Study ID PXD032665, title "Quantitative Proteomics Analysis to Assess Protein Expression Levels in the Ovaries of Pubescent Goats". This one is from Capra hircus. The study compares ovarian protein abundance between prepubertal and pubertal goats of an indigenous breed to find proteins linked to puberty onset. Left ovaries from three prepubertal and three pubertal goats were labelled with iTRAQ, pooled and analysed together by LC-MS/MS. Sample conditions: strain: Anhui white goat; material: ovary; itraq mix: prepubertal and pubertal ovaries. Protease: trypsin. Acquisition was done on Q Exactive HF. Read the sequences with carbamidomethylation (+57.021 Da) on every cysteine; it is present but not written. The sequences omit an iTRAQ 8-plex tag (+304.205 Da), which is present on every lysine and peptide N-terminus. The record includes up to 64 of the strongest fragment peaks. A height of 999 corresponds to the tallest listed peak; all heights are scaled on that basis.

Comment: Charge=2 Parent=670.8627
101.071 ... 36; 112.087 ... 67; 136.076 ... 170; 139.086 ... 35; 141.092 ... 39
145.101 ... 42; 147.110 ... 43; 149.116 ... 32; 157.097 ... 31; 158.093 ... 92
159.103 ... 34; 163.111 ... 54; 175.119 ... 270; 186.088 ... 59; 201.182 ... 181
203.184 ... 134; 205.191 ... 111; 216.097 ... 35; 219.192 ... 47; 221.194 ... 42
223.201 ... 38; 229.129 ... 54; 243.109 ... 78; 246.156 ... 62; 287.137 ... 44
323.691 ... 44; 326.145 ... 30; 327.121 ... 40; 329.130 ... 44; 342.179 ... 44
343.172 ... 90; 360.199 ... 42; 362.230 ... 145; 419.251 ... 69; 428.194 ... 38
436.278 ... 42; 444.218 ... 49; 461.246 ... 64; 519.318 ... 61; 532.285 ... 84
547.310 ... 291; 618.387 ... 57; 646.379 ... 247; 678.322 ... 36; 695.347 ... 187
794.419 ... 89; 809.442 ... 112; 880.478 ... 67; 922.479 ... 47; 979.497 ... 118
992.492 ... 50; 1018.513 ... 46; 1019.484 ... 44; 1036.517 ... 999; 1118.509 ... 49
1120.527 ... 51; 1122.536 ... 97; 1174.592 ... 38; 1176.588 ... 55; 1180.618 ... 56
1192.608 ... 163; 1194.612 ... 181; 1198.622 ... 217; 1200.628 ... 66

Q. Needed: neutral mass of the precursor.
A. Take the m/z, subtract 1.00728, multiply what remains by 2, and you get 1339.711 Da.

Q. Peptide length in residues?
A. Residues: 10.

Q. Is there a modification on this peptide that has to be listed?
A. Nope.

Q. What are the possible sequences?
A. GGQVYATNAR
Probability correct: 99%

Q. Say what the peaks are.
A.
  101.07 imm(Q)
  112.09 imm(R-NH3)
  136.08 imm(Y)
  158.09 y1-NH3
  175.12 y1
  186.09 int. GQ
  216.10 int. TN
  229.13 y2-NH3
  246.16 y2
  287.14 int. ATN
  343.17 y3-NH3
  360.20 y3
  362.23 b1
  419.25 b2
  444.22 y4-NH3
  461.25 y4
  519.32 a3
  532.29 y5
  547.31 b3
  618.39 a4
  646.38 b4
  678.32 y6-NH3
  695.35 y6
  794.42 y7
  809.44 b5
  880.48 b6
  922.48 y8
  979.50 y9

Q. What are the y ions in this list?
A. y1, y2, y3, y4, y5, y6, y7, y8 and y9.

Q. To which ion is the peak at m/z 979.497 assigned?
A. m/z 979.497 is assigned as y9, that is, the last 9 residues (GQVYATNAR), charge 1+.

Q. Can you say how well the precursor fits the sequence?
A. Expected m/z 670.8648; deviation -3.2 ppm.

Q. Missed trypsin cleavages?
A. Missed sites: 0.